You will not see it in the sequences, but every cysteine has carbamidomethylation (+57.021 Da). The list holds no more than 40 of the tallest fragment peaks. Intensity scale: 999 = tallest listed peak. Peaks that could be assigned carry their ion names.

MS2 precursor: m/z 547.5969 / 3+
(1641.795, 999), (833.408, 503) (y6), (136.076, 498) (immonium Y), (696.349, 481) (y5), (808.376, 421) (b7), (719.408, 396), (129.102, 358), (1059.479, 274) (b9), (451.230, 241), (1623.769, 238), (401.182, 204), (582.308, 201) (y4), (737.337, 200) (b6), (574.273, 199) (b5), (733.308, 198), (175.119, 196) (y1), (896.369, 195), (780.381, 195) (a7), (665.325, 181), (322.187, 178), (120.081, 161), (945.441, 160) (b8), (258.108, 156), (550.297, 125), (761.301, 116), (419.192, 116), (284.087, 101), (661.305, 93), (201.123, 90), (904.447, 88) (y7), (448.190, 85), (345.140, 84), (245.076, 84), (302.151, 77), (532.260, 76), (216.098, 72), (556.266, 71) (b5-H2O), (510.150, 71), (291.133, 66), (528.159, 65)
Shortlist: {"RNAMTYAHNYLMR": "confident"}
Modified residues: none
Bond coverage: 6 of 12
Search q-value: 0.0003
Organism: Nematostella vectensis
Order not fixed by the main ion series: R1-T5, Y10-M12

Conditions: Sample origin: Nematostella vectensis. Digestion protease: trypsin. These spectra were measured on Q Exactive. Charge deconvolution was applied to those fragments whose charge was readable.